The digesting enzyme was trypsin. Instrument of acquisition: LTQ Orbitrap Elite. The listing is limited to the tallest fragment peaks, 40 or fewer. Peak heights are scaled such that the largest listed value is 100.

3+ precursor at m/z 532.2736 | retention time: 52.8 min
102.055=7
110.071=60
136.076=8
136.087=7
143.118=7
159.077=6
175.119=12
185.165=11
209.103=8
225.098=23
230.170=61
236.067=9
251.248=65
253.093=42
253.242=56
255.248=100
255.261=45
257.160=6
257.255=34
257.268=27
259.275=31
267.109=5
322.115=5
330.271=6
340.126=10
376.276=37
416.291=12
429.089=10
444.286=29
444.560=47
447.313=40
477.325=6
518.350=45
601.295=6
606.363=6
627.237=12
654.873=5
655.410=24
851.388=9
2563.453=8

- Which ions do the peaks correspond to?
  E immonium 102.055
H immonium 110.071
a2 225.098
intact tag 230.170
b2 253.093
b3-18 322.115
b3 340.126
y1 376.276
y2 447.313
y3 518.350
b6 627.237
y4 655.410

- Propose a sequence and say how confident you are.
  DHSATDLAEHAAK(+229.16) - confident, 99%

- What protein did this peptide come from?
  Acetyl-CoA acyltransferase 2 (A0A3Q2ECR0), residues 26 to 38.

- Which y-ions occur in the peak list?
  y1, y2, y3 and y4.

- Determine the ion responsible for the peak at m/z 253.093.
  That's b2 at m/z 253.093, in other words the first 2 residues (DH), charge 1+.

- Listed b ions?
  b2, b3 and b6.